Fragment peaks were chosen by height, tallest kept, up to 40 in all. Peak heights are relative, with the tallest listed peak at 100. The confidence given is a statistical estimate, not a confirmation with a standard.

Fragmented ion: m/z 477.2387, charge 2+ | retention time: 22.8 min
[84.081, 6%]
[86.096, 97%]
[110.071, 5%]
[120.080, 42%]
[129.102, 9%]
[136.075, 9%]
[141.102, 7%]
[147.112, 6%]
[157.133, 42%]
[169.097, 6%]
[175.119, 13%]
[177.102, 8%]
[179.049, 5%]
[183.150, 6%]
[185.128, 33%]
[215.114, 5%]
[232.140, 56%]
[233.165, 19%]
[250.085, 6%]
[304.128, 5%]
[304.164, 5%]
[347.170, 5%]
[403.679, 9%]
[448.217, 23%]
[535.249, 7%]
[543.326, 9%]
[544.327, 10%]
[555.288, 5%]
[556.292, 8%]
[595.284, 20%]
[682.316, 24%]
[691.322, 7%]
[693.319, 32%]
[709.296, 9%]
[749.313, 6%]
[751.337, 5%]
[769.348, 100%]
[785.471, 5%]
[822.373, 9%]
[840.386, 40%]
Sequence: LASSFTDGR [firm, 99%]
Modified residues: none; Elemental formula: C40H64N12O15; Precursor error: +1.5 ppm; Explained intensity: 71%; Bond coverage: 8 of 8; Neutral mass: 952.463 Da
Peak assignments: 175.119 (y1); 232.140 (y2); 347.170 (y3); 448.217 (y4); 595.284 (y5); 682.316 (y6); 769.348 (y7); 840.386 (y8); 185.128 (b2); 215.114 (y2-NH3); 751.337 (y7-H2O); 822.373 (y8-H2O); 157.133 (a2); 86.096 (Imm-L/I); 120.080 (Imm-F)

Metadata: The analysed material came from Toxoplasma gondii ME49. Bead-bound proteins boiled in reducing buffer, partly separated on 12% Bis-Tris gel, Coomassie-stained, excised, reduced, alkylated, trypsin-digested in gel; 2 h C18 nanoLC on Orbitrap Eclipse, data-dependent HCD MS2. Sample details: strain: ME49; extract: in-gel tryptic digest. Enzyme used for proteolysis: trypsin. Instrument: Orbitrap Eclipse.